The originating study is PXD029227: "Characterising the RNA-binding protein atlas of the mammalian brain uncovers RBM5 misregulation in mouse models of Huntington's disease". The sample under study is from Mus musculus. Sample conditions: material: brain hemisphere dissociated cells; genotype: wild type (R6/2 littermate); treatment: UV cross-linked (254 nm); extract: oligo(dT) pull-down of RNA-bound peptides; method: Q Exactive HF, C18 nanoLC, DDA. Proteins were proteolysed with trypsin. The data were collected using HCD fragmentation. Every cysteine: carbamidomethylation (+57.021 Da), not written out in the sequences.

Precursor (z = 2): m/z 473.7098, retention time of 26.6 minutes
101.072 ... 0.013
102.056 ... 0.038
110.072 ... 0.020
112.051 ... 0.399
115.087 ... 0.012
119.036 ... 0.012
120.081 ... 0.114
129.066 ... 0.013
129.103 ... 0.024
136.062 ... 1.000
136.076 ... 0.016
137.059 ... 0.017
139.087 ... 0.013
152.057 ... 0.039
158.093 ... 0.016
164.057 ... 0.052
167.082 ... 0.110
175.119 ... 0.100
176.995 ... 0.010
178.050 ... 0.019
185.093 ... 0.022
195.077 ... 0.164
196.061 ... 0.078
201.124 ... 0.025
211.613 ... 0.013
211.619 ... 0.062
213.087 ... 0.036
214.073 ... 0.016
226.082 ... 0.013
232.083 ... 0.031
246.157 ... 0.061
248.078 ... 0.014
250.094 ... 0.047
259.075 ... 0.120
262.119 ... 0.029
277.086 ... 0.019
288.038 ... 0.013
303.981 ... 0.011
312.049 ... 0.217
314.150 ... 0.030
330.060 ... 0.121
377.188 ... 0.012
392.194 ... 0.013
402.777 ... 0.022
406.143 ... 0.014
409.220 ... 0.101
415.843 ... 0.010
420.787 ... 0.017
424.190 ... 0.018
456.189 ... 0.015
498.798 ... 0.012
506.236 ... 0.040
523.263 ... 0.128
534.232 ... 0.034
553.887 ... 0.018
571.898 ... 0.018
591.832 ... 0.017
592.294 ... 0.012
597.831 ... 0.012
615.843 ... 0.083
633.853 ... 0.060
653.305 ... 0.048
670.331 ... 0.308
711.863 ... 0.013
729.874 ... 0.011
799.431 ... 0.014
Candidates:
- EM[Oxidation]FNYAR, 0.99
Chemical formula: C41H59N11O13S; Intensity explained: 28%; Backbone bonds with an ion: 5 of 6; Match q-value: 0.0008; Protein: 26S proteasome regulatory subunit 10B (Psmc6, P62334); Location: 217-223; Taxon: Mus musculus; Stretches of unproven order: E1-M2
Fragment annotation: 670.331 y5 | 523.263 y4 | 259.075 b2-H2O | 120.081 imm F | 409.220 y3 | 175.119 y1 | 246.157 y2 | 653.305 y5-NH3 | 506.236 y4-NH3 | 102.056 a1 | 213.087 b2-CH4SO | 277.086 b2 | 158.093 y1-NH3 | 136.076 imm Y | 406.143 b3-H2O | 392.194 y3-NH3